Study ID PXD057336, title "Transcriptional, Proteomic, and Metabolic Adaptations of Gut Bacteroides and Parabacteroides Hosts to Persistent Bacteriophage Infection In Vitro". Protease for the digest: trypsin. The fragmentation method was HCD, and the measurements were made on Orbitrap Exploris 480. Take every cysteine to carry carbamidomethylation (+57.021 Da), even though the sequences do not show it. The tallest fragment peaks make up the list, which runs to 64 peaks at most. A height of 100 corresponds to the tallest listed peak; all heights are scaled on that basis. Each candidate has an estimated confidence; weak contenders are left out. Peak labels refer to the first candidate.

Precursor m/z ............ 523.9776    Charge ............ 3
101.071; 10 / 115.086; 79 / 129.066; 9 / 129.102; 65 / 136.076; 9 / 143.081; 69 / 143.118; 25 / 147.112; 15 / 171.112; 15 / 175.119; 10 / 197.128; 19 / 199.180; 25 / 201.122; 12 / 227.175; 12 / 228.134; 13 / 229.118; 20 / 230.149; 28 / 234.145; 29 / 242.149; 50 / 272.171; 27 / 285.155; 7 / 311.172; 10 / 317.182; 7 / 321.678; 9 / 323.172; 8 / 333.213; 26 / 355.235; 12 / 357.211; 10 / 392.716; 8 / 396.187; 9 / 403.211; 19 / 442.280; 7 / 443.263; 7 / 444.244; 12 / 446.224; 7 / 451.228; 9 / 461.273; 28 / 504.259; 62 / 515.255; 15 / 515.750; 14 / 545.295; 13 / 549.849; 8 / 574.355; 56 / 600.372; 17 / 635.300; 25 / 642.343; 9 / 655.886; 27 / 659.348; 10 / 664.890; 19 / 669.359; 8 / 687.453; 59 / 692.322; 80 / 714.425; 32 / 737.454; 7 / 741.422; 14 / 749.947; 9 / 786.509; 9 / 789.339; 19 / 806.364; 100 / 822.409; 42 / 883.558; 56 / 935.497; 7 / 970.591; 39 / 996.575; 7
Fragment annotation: {"147.112": "y1 +K", "234.145": "y2 +S", "333.213": "y3 +V", "461.273": "y4 +Q", "574.355": "y5 +L", "786.509": "y7 +VI", "883.558": "y8 +P", "442.280": "y8++", "970.591": "y9 +S", "549.849": "y10++ +K", "600.372": "y11++ +T", "664.890": "y12++ +E", "714.425": "y13++ +V", "749.947": "y14++ +A", "143.081": "b2 +AA", "242.149": "b3 +V", "392.716": "b8++", "996.575": "b10 +VI", "129.102": "y1-H2O", "443.263": "y4-H2O", "444.244": "y4-NH3", "655.886": "y12-H2O++", "741.422": "y14-NH3++", "669.359": "b7-H2O", "115.086": "a2", "143.118": "int. AV-CO", "171.112": "int. AV", "197.128": "int. PV", "199.180": "int. IL-CO", "201.122": "int. VE-CO", "227.175": "int. IL", "228.134": "int. QV", "229.118": "int. VE", "230.149": "int. TK", "317.182": "int. TKS", "355.235": "int. ILQ", "446.224": "int. ETKS", "101.071": "imm(Q)"}
Peptide matches:
  AAVETKSPVILQVSK [0.99]
Modified residues: none; Elemental formula: C70H124N18O22; Bonds covered: 13 of 14; Neutral mass: 1568.911 Da; Order not fixed by the main ion series: V9-I10
Probable co-eluting peptide: AGLNGMTMPR (2+), giving b2 129.066, y1 175.119, y2 272.171, y3 403.211, y4 504.259, y5 635.300, y6 692.322, y7 806.364